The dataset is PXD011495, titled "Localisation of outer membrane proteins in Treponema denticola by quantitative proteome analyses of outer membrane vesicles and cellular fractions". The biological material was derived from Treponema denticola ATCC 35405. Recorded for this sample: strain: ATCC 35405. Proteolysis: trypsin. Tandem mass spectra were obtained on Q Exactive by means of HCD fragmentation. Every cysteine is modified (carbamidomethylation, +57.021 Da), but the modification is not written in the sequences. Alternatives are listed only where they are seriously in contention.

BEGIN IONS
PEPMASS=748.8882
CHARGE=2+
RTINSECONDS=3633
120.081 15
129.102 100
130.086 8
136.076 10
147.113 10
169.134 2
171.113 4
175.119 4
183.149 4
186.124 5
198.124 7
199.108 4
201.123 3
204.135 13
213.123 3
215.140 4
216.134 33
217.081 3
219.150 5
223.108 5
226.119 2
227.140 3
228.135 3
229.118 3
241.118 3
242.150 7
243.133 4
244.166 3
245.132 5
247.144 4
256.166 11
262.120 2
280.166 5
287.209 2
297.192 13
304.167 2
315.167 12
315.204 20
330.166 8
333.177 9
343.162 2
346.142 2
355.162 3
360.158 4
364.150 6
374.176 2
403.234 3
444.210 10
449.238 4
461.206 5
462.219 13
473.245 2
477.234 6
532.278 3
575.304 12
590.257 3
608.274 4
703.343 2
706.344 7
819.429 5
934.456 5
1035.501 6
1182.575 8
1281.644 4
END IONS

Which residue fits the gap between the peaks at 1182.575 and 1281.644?
A difference of 99.069 is observed; it matches valine (V), residue mass 99.068.

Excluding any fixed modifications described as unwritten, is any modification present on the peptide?
No modifications to list.

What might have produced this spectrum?
SKVFTDLMIEEGK (very high, 99%)

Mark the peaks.
y1-18 = 129.102, b2 = 216.134, b3 = 315.204, immonium F = 120.081, b3-18 = 297.192, y2 = 204.135, y4 = 462.219, y3-18 = 315.167, y5 = 575.304, y1 = 147.113, y4-18 = 444.210, y3 = 333.177, int(TDL) = 330.166, y10 = 1182.575, y1-17 = 130.086, y6 = 706.344, b2-18 = 198.124, y9 = 1035.501, int(FTD) = 364.150, int(FTDL) = 477.234, y2-18 = 186.124, int(TDLM) = 461.206, int(LM) = 245.132, y7 = 819.429, y8 = 934.456, int(VF-28) = 219.150, int(DLM) = 360.158, int(IE) = 243.133, b2-17 = 199.108, int(VF) = 247.144, int(IE-28) = 215.140, y11 = 1281.644, int(TD) = 217.081, int(DL) = 229.118, int(DL-28) = 201.123, int(MIE) = 374.176, a3 = 287.209, int(FTD-18) = 346.142, int(DLMI) = 473.245

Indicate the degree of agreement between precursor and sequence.
We calculate m/z 748.8869, so the error is +1.7 ppm.

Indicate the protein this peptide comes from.
Uncharacterized protein (TDE_2492, Q73JU3), residues 226 to 238.

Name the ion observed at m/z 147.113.
For m/z 147.113, the assignment is y1: the last residue (K), charge 1+.